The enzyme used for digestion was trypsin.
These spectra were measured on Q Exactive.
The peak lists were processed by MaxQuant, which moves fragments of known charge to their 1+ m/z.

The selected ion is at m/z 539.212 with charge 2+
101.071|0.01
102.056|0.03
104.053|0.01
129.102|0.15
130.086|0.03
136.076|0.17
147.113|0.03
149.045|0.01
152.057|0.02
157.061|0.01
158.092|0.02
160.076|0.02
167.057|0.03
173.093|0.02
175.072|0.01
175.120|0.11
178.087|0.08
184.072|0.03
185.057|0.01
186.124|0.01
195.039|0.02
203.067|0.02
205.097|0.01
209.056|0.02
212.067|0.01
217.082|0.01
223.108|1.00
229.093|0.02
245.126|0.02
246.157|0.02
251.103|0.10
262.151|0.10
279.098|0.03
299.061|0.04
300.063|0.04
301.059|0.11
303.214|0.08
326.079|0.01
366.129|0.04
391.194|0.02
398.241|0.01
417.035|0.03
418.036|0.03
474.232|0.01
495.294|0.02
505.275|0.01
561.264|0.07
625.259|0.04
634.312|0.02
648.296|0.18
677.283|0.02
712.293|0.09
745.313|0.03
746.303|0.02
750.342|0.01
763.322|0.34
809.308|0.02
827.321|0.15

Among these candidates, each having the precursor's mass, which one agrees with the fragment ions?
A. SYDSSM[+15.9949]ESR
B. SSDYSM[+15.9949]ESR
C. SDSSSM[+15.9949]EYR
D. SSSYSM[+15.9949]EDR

It's A: SYDSSM[+15.9949]ESR.

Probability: 99%
Explained peaks:
175.120 → y1
262.151 → y2
391.194 → y3
625.259 → y5
712.293 → y6
827.321 → y7
251.103 → b2
366.129 → b3
158.092 → y1-NH3
245.126 → y2-NH3
474.232 → y4-CH4SO
561.264 → y5-CH4SO
648.296 → y6-CH4SO
763.322 → y7-CH4SO
809.308 → y7-H2O
223.108 → a2
157.061 → internal SS-H2O
175.072 → internal SS
185.057 → internal DS-H2O
203.067 → internal DS
217.082 → internal ES
279.098 → internal YD
102.056 → E immonium
104.053 → M immonium
136.076 → Y immonium